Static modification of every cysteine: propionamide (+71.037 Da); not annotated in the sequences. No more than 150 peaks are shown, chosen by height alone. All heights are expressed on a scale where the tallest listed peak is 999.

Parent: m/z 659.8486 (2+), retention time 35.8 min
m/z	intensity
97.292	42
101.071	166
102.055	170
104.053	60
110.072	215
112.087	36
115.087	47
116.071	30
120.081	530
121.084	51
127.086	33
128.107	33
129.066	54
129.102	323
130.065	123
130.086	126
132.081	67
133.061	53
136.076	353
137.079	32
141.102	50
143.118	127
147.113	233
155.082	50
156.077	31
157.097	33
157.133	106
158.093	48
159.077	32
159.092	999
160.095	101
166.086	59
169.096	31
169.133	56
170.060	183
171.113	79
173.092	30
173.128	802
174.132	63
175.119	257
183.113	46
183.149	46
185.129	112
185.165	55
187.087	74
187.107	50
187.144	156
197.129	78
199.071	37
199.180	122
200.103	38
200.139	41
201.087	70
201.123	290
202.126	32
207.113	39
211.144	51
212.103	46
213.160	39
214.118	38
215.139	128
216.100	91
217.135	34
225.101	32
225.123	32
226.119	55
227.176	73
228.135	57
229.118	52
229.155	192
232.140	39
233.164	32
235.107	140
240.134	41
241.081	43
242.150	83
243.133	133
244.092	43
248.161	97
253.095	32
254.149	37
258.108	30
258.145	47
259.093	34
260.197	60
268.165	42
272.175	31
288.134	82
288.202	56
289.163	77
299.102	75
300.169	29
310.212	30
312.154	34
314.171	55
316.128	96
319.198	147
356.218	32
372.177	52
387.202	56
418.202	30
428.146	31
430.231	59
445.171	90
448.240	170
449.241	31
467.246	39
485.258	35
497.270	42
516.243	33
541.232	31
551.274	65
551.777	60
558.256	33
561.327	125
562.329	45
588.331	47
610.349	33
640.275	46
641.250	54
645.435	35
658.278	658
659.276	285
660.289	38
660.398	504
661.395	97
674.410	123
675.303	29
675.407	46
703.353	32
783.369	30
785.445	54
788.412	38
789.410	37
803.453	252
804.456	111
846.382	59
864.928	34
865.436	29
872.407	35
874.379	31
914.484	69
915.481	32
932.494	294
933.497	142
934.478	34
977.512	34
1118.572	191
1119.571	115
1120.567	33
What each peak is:
| m/z | ion |
|---|---|
| 147.11 | y1 |
| 248.16 | y2 |
| 319.20 | y3 |
| 448.24 | y4 |
| 561.33 | y5 |
| 674.41 | y6 |
| 803.45 | y7 |
| 932.49 | y8 |
| 1118.57 | y9 |
| 201.12 | b2 |
| 387.20 | b3 |
| 516.24 | b4 |
| 129.10 | y1-18 |
| 130.09 | y1-17 |
| 430.23 | y4-18 |
| 785.45 | y7-18 |
| 914.48 | y8-18 |
| 551.27 | y9-17^2+ |
| 183.11 | b2-18 |
| 173.13 | a2 |
| 314.17 | int(LEA) |
| 356.22 | int(ELL) |
| 372.18 | int(EEL) |
| 445.17 | int(WEE) |
| 485.26 | int(EELL) |
| 558.26 | int(LWEE) |
| 102.06 | imm E |
| 159.09 | imm W |
| 160.10 | imm W isotope |
| 174.13 | a2 isotope |
| 202.13 | b2 isotope |
| 449.24 | y4 isotope |
| 551.78 | y9-17^2+ isotope |
| 562.33 | y5 isotope |
| 804.46 | y7 isotope |
| 915.48 | y8-18 isotope |
| 933.50 | y8 isotope |
| 1119.57 | y9 isotope |
| 1120.57 | y9 2nd isotope |
Call: SLWEELLEATK (high)
PTMs: none
Matched intensity: 40%
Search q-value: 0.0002
Source protein: Spectrin alpha chain, erythrocytic 1 (SPTA1, P02549)
Position in protein: 667-677
Measured neutral mass: 1317.683 Da

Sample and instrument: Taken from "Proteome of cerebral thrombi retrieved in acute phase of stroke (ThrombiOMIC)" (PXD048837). The biological source of the sample is Homo sapiens. Sample details: material: cerebral thrombus; clinical group: acute ischemic stroke with large vessel occlusion; treatment: mechanical thrombectomy; extract: gel portion 130-40 kDa, in-gel tryptic digest. Proteins were proteolysed with trypsin. Fragmentation: HCD; instrument: Q Exactive.